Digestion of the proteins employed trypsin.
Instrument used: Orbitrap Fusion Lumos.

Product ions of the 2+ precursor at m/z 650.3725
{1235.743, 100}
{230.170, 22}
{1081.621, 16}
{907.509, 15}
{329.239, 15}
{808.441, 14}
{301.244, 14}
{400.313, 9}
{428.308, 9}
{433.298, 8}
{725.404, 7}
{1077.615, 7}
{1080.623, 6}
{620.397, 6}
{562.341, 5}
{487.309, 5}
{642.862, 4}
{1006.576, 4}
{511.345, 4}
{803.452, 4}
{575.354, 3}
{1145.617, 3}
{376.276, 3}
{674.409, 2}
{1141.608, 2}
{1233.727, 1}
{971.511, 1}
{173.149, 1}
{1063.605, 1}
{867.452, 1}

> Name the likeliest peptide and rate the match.
[TMT6plex]-VVM[Oxidation]YEGK[TMT6plex]
Probability: 0.99

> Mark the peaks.
230.170 → whole tag
907.509 → y6-CH4SO
329.239 → b1
808.441 → y5-CH4SO
301.244 → a1
400.313 → a2
428.308 → b2
433.298 → y2
725.404 → y4
562.341 → y3
511.345 → b3-CH4SO
803.452 → b5-CH4SO
376.276 → y1
674.409 → b4-CH4SO
971.511 → y6
867.452 → b5

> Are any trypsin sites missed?
No missed sites.